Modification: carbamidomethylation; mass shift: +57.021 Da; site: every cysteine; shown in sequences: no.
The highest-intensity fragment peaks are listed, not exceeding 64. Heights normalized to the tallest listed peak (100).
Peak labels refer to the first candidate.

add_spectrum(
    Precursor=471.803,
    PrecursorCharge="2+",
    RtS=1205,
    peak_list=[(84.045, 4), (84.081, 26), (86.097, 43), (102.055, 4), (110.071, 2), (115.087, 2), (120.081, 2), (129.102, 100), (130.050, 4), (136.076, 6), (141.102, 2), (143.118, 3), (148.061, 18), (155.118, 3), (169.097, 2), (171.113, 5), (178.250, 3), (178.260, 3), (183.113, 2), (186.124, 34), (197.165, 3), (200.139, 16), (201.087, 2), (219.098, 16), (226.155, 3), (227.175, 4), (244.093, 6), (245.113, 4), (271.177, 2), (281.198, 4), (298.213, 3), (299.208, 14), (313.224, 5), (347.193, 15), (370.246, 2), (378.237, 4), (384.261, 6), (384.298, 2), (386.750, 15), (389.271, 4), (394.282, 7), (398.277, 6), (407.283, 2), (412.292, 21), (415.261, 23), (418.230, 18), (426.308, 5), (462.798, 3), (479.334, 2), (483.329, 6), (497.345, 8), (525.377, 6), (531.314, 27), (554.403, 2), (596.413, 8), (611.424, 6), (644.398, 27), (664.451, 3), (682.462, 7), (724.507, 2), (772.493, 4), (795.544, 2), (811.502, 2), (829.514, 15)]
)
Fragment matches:
y1 +E: 148.061
y2 +A: 219.098
y3 +K: 347.193
y4 +A: 418.230
y5 +L: 531.314
y6 +L: 644.398
y7 +K: 772.493
y7 2+: 386.750
y8 +G: 829.514
y8 2+: 415.261
b2 +IG: 171.113
b3 +K: 299.208
b4 +L: 412.292
b5 +L: 525.377
b6 +A: 596.413
b7 +K: 724.507
b8 +A: 795.544
b8 2+: 398.277
y1-H2O: 130.050
y2-H2O: 201.087
y7-NH3 2+: 378.237
y8-H2O: 811.502
b3-H2O: 281.198
b4-H2O: 394.282
b8-H2O 2+: 389.271
a2: 143.118
a4: 384.298
parent-H2O 2+: 462.798
GK internal: 186.124
AK internal: 200.139
LL internal: 227.175
AKA internal: 271.177
LLA internal: 298.213
LAK internal: 313.224
LAKA internal: 384.261
KLLA internal: 426.308
immonium E-H2O: 84.045
immonium K-NH3: 84.081
immonium L/I: 86.097
immonium E: 102.055
Match: IGKLLAKAE
Estimated confidence: firm
PTMs: none
Chemical formula: C43H79N11O12
Monoisotopic mass: 941.5910 Da
Share of listed intensity explained: 70%
Protein's organism: Homo sapiens

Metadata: The sample under study is from Homo sapiens. The study examines how ACAD10 and ACAD11 metabolize 4-hydroxy fatty acids and how ACAD10 is internally cleaved during maturation. This dataset contains proteomic analysis of HA-tagged ACAD10 pulled down from HepG2 cells, used to map the internal cleavage site of ACAD10 by searching with trypsin or GluC (semi-specific) digestion settings. The protein sample was treated with Glu-C for digestion. Instrument used: Orbitrap Fusion Lumos. Fragmentation used: HCD.